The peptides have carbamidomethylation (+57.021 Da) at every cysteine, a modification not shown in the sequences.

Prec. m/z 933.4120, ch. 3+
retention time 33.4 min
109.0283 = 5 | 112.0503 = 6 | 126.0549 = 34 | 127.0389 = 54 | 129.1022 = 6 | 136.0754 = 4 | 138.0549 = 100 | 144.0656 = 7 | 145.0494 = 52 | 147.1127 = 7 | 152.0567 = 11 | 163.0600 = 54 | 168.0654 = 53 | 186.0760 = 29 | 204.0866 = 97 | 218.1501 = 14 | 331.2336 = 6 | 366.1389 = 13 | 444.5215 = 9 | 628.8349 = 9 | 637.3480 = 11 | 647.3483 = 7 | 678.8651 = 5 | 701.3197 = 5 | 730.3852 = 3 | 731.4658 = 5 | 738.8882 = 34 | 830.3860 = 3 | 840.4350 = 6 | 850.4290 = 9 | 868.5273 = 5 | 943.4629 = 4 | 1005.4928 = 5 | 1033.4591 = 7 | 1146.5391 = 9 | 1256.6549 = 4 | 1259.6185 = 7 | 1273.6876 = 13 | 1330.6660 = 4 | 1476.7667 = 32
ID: YQNHSTVIIAK with an N-glycan of about 1525 Da, composition not settled - 90%
Peak labels: 129.1022 (y1-H2O); 136.0754 (immonium Y); 138.0549 (HexNAc fragment oxonium); 144.0656 (HexNAc fragment oxonium); 147.1127 (y1); 168.0654 (HexNAc-2H2O oxonium); 186.0760 (HexNAc-H2O oxonium); 204.0866 (HexNAc oxonium); 218.1501 (y2); 331.2336 (y3); 366.1389 (HexHexNAc oxonium); 637.3480 (Y0 2+); 731.4658 (y7); 738.8882 (Y1 2+); 830.3860 (b7); 840.4350 (Y2 2+); 868.5273 (y8); 943.4629 (b8); 1273.6876 (Y0); 1476.7667 (Y1)

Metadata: The specimen is from Mus musculus. Sample details: material: testis. Proteins were digested with trypsin. Data acquired on LTQ Orbitrap Velos.